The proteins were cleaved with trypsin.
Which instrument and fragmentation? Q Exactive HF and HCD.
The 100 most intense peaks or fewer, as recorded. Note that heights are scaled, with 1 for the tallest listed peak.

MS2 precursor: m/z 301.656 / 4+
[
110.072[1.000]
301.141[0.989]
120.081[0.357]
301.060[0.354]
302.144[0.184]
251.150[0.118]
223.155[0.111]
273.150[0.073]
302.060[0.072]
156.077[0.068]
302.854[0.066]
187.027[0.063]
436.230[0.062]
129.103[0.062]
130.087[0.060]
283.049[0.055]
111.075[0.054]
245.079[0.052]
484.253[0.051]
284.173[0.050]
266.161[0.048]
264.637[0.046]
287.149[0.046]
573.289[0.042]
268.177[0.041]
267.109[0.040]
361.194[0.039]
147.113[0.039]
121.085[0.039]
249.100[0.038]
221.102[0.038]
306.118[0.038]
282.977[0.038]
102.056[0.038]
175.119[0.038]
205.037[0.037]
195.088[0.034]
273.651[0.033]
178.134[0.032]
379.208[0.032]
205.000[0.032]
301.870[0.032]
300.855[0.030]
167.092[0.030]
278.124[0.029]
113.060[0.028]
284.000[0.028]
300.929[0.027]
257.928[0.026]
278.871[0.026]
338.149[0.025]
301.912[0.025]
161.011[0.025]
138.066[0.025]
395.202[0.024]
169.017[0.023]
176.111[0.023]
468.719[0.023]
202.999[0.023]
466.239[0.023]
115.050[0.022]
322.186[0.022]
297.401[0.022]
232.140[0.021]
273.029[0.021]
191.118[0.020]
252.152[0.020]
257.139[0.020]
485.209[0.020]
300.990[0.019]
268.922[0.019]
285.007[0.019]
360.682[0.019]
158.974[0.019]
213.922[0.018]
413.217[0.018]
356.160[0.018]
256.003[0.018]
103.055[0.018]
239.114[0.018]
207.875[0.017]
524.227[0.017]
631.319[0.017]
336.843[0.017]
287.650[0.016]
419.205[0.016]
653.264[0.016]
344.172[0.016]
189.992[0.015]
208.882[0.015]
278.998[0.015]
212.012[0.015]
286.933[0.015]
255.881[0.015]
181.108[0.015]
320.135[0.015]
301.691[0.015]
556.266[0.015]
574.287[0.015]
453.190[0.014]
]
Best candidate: HLQGHFAEHK (prob. 99%)
PTMs: none; Molecular formula: C54H78N18O14; Intensity explained: 45%; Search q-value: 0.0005; Neutral mass: 1202.595 Da; Peptide ends: one end was not made by the enzyme; Stretches of unproven order: H1-L2
What each peak is:
ion	m/z
H immonium	110.072
F immonium	120.081
b2	251.150
a2	223.155
b4	436.230
y1-H2O	129.103
y1-NH3	130.087
H immonium M+1	111.075
y4	484.253
y2	284.173
y2-H2O	266.161
b5(2+)	287.149
b5	573.289
internal EH	267.109
b3-H2O	361.194
y1	147.113
F immonium M+1	121.085
internal EH-H2O	249.100
E immonium	102.056
internal GH	195.088
b3	379.208
internal GH-CO	167.092
internal AEH	338.149
y3-H2O	395.202
y8-NH3(2+)	468.719
y4-H2O	466.239
precursor-NH3(4+)	297.401
b2 M+1	252.152
b6(2+)	360.682
y3	413.217
internal EH-CO	239.114
y5	631.319
b5(2+) M+1	287.650
b4-NH3	419.205
internal AEH-H2O	320.135
b5-NH3	556.266
b5 M+1	574.287